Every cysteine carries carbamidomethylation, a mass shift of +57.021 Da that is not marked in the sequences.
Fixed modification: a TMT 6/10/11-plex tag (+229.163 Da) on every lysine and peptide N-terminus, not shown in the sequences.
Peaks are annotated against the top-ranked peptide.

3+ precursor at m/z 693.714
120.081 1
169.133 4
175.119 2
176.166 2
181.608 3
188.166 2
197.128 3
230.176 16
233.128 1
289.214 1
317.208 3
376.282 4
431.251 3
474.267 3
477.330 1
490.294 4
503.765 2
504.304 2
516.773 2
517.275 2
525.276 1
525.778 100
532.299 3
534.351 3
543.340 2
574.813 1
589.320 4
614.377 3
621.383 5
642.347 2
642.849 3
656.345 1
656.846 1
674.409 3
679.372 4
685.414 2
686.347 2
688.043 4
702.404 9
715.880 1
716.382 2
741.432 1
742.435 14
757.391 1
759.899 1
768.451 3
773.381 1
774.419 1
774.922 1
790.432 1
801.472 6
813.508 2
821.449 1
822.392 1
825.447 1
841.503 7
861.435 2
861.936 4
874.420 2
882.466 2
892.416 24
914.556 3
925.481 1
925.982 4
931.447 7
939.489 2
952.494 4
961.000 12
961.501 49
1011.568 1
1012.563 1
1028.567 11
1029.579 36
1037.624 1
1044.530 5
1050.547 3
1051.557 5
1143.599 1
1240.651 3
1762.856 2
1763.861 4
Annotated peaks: y(1) (376.28), y(2) (477.33), y(3) (534.35), y(4) (621.38), y(5) (768.45), y(7) (1028.57), y(12)++ (774.42), b(1) (317.21), b(2) (431.25), b(3) (532.30), b(4) (589.32), b(5) (702.40), b(6) (801.47), b(7) (914.56), b(8) (1051.56), a(1) (289.21), a(3) (504.30), a(5) (674.41), prec-NH3+++ (688.04), imm. F (120.08), y(12)++ M+1 (774.92)
Putative peptide: SNTGLVIDPYFSGTK, carrying a sodium ion in place of a proton (+21.982 Da) at an undetermined site (90%)
Protein match: Glycerol kinase (glpK, P0A6F4)

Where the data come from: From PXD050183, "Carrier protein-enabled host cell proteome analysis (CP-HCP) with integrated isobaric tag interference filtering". The sample originates from Escherichia coli. Recorded for this sample: strain: DH5-alpha; material: cell lysate digest; medium: LB broth. Protease for the digest: trypsin. Measured on Orbitrap Fusion (HCD).